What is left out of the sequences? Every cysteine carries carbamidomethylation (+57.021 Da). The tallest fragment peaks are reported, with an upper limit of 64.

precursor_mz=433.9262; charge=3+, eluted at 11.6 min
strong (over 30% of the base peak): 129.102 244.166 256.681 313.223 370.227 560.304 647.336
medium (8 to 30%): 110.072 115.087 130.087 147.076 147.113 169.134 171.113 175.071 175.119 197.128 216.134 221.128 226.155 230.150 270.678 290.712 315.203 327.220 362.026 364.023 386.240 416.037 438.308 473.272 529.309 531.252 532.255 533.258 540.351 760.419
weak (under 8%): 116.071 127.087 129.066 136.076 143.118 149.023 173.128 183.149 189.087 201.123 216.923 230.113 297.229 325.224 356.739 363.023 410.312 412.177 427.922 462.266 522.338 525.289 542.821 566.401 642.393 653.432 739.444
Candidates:
  SKKPVLSSSAAPK: 99%
Mods: none; Molecular formula: C57H102N16O18; Monoisotopic mass: 1298.7558 Da; Mass error: +0.7 ppm; Intensity explained: 51%; Bond coverage: 9 of 12; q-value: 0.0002; Protein: Nucleolar complex-associated protein 3 (A0A0F7SE91); Protein positions: 20-32; Organism: Phaffia rhodozyma; Precursor neutral mass: 1298.757 Da
Fragment ions: 147.113 [y(1)]; 244.166 [y(2)]; 315.203 [y(3)]; 386.240 [y(4)]; 473.272 [y(5)]; 560.304 [y(6)]; 647.336 [y(7)]; 760.419 [y(8)]; 542.821 [y(11)++]; 216.134 [b(2)]; 540.351 [b(5)]; 270.678 [b(5)++]; 653.432 [b(6)]; 327.220 [b(6)++]; 129.102 [y(1)-H2O]; 130.087 [y(1)-NH3]; 226.155 [y(2)-H2O]; 522.338 [b(5)-H2O]; 427.922 [precursor-H2O+++]; 230.113 [internal SAA]; 325.224 [internal KPV]; 438.308 [internal KPVL]

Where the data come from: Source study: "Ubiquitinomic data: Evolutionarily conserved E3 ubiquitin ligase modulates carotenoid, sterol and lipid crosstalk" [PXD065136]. Species: Phaffia rhodozyma. Sample conditions: strain: CBS 6938; genotype: wild type; material: cells; time: 12 h culture; extract: K-ε-GG ubiquitin remnant peptide enrichment. Peptides were generated by digestion with trypsin. Spectra were recorded on Q Exactive HF-X using HCD fragmentation.